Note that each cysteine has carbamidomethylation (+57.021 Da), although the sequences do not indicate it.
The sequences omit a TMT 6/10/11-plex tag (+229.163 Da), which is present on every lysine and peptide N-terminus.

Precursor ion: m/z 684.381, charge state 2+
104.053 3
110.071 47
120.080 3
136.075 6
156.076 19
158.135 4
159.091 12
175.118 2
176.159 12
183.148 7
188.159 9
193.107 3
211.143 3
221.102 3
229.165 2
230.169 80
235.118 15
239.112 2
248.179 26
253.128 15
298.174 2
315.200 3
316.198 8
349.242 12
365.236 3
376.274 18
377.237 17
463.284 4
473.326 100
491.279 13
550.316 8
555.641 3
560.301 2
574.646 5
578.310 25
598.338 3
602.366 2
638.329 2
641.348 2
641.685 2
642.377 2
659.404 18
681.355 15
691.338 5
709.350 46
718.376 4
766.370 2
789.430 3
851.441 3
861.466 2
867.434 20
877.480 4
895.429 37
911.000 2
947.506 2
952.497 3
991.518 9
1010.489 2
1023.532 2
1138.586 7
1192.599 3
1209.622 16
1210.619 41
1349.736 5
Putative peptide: FNSMWPK
Certainty: 99%
Modifications: only the fixed ones; Calculated mass: 1366.7473 Da; Bonds covered: 6 of 6; From protein: Calcium-transporting ATPase (NEMVEDRAFT_v1g166010, A7S3H9); Position in protein: 691-697; Residues the ladder does not order: none
Labelled peaks: 473.33 y2+, 230.17 cleaved tag, 709.35 b4+, 895.43 b5+, 578.31 b3+, 867.43 a5+, 659.40 y3+, 376.27 y1+, 377.24 b1+, 681.36 a4+, 491.28 b2+, 349.24 a1+, 159.09 immonium W, 991.52 y6+, 550.32 a3+, 691.34 b4-H2O+, 877.48 y5+, 463.28 a2+, 120.08 immonium F, 104.05 immonium M, 642.38 y3-NH3+, 560.30 b3-H2O+

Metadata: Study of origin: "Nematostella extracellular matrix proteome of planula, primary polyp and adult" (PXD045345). The sample was taken from Nematostella vectensis. Recorded for this sample: material: decellularized mesoglea (extracellular matrix). Digested with trypsin. Spectra from Q Exactive.